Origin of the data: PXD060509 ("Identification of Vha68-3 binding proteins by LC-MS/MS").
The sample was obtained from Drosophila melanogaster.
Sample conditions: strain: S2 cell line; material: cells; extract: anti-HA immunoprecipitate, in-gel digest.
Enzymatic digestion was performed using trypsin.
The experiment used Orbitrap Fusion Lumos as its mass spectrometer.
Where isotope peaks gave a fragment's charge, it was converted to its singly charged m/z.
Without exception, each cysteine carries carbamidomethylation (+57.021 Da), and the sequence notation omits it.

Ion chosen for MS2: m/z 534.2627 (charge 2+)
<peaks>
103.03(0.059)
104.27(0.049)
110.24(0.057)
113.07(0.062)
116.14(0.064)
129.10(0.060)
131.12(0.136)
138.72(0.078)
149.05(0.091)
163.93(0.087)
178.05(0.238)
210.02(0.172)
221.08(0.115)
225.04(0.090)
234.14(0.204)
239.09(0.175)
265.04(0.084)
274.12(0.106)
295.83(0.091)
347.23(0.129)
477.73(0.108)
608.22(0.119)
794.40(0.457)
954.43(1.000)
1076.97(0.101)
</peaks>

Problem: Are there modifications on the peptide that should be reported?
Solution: Nope.

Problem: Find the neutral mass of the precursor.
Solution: 1066.511 Da; that is (m/z − 1.00728) times 2.

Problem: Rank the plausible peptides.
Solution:
1. ICDNFAISK (confidence 99%)

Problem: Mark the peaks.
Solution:
129.10,y1-H2O
234.14,y2
274.12,b2
347.23,y3
794.40,y7
954.43,y8

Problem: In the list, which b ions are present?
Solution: b2.

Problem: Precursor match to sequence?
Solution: Calculated m/z 534.2631 implies an error of -0.8 ppm.

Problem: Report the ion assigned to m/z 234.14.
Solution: Peak at m/z 234.14, assigned y2: the last 2 residues (SK), charge 1+.